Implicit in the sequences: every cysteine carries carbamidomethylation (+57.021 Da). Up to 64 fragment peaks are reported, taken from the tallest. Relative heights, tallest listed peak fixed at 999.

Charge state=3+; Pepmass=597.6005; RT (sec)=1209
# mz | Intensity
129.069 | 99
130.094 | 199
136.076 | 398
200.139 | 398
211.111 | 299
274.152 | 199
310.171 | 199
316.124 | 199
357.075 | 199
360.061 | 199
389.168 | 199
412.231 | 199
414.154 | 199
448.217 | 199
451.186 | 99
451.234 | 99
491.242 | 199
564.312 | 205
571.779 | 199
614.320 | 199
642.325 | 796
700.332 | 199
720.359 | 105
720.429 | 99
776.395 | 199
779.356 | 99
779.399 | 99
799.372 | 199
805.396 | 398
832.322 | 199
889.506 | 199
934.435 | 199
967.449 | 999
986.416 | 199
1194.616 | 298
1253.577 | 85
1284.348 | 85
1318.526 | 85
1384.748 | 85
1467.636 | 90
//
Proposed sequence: NPSDVTQDEYNAFYK (prob. 0.90)
PTMs: none
Intensity explained: 27%
Bond coverage: 5 of 14
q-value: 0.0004
Ions assigned: 310.17 = y(2), 642.33 = y(5), 805.40 = y(6), 934.44 = y(7), 414.15 = b(4), 986.42 = b(9), 136.08 = imm. Y

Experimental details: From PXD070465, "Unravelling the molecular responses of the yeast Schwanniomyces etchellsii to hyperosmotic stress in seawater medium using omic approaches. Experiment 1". Experimental condition: organism: Schwanniomyces etchellsii; strain: CECT 11406; material: yeast cells. Proteins were subjected to digestion with trypsin. Tandem mass spectra were obtained on TripleTOF 6600+.